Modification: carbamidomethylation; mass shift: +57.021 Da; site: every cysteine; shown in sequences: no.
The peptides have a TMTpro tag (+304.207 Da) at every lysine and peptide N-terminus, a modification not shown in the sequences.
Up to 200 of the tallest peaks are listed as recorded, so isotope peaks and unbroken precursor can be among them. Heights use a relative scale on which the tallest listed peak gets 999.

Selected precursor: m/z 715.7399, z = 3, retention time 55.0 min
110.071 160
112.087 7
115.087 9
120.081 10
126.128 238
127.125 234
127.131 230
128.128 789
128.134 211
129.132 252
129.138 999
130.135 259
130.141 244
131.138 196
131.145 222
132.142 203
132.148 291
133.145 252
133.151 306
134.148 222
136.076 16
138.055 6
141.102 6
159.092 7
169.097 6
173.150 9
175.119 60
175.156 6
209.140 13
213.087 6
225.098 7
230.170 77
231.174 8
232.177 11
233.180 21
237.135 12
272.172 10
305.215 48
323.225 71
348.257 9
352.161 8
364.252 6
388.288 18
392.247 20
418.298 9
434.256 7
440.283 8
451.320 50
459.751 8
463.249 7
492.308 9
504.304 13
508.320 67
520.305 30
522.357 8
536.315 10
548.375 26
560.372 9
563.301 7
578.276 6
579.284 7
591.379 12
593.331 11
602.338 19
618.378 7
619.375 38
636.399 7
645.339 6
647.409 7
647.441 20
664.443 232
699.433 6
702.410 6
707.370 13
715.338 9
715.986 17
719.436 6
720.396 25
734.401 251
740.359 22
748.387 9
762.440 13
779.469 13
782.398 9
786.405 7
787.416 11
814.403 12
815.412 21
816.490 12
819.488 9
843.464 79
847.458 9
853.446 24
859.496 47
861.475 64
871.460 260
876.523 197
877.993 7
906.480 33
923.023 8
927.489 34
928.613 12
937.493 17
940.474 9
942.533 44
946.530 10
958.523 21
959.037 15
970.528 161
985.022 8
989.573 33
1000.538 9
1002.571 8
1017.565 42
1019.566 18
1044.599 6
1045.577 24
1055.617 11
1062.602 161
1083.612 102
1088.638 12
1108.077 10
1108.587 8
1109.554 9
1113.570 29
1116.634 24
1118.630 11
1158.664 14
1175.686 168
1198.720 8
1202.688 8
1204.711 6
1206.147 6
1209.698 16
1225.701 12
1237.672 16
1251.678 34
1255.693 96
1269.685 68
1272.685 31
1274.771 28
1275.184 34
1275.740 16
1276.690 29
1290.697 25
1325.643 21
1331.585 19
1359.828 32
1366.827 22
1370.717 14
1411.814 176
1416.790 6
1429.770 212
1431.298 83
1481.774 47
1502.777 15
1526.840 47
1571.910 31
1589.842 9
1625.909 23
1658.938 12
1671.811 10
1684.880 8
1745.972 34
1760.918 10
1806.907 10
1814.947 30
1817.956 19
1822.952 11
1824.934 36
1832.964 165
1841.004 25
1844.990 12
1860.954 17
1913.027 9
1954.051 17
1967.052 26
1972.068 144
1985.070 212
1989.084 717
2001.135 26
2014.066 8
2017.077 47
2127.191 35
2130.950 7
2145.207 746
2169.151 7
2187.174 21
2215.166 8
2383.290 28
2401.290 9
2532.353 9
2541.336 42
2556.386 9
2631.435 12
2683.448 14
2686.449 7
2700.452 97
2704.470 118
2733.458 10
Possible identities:
1) SQVDHVIWPDGKR 99%
Modified residues: only the fixed ones
Elemental formula: C84[13C]14H155N23[15N]4O26
Precursor error: -0.4 ppm
Intensity explained: 67%
Bonds covered: 11 of 12
Stretches of unproven order: G11-K12
Interpreted peaks: 110.071 imm H, 112.087 imm R-NH3, 126.128 reporter ion, 127.125 reporter ion, 127.131 reporter ion, 128.128 reporter ion, 128.134 reporter ion, 129.132 reporter ion, 129.138 reporter ion, 130.135 reporter ion, 130.141 reporter ion, 131.138 reporter ion, 131.145 reporter ion, 132.142 reporter ion, 132.148 reporter ion, 133.145 reporter ion, 133.151 reporter ion, 134.148 reporter ion, 159.092 imm W, 175.119 y1, 305.215 cleaved tag, 352.161 internal-VDH, 364.252 a1, 392.247 b1, 492.308 a2, 520.305 b2, 591.379 a3, 619.375 b3, 664.443 y3, 702.410 internal-PDGK, 734.401 b4, 762.440 y4-NH3, 779.469 y4, 843.464 a5, 853.446 b5-H2O, 859.496 y5-NH3, 871.460 b5, 876.523 y5, 942.533 a6, 970.528 b6, 1044.599 y6-H2O, 1045.577 y6-NH3, 1055.617 a7, 1062.602 y6, 1083.612 b7, 1158.664 y7-NH3, 1175.686 y7, 1251.678 b8-H2O, 1269.685 b8, 1411.814 y9, 1481.774 b10, 1526.840 y10, 1625.909 y11, 2145.207 parent

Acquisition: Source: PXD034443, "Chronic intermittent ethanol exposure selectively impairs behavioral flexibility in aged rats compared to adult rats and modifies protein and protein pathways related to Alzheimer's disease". The sample under study is from Rattus norvegicus. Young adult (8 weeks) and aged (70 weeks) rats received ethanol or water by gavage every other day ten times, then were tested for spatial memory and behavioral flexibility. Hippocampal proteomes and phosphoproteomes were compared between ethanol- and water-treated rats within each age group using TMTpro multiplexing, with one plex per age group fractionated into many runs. The sample: material: hippocampus; time: young adult (8 weeks old at start); tmt mix: ethanol gavage and water gavage rats; fraction: 5. Digestion was done with trypsin. Spectra from Q Exactive HF.